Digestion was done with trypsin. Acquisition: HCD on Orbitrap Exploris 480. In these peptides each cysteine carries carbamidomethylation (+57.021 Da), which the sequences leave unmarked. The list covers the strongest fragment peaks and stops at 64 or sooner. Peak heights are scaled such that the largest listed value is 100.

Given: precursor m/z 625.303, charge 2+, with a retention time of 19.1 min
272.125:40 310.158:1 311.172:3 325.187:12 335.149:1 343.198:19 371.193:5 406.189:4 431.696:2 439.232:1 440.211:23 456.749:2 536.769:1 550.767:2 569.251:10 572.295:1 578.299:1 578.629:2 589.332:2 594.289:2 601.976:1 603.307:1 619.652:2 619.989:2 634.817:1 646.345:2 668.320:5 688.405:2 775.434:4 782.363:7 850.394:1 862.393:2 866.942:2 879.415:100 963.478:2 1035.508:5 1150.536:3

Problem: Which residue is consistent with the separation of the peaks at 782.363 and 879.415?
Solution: Gap: 97.052 | Match: proline (P) | Residue mass: 97.053

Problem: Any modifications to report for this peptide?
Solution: None.

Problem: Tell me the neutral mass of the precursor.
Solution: 1248.591 Da, from (m/z − 1.00728) × 2.

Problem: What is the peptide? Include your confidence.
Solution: VDGVPNVYACR
How sure: 99%

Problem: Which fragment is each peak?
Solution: 879.415: y7, 272.125: b3, 440.211: y7^2+, 343.198: a4, 569.251: y4, 782.363: y6, 668.320: y5, 371.193: b4, 1035.508: y9, 406.189: y3, 311.172: int(VPN), 1150.536: y10, 862.393: y7-NH3, 431.696: y7-NH3^2+, 335.149: y2

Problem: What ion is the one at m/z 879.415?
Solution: Ion: y7. m/z: 879.415. Corresponds to the last 7 residues (PNVYACR), charge 1+.

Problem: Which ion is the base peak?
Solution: The ion at m/z 879.415 is y7, corresponding to the last 7 residues (PNVYACR), charge 1+.

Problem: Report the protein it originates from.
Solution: Pyridine nucleotide-disulphide oxidoreductase (MXAN_3962, Q1D5D1), residues 87 to 97.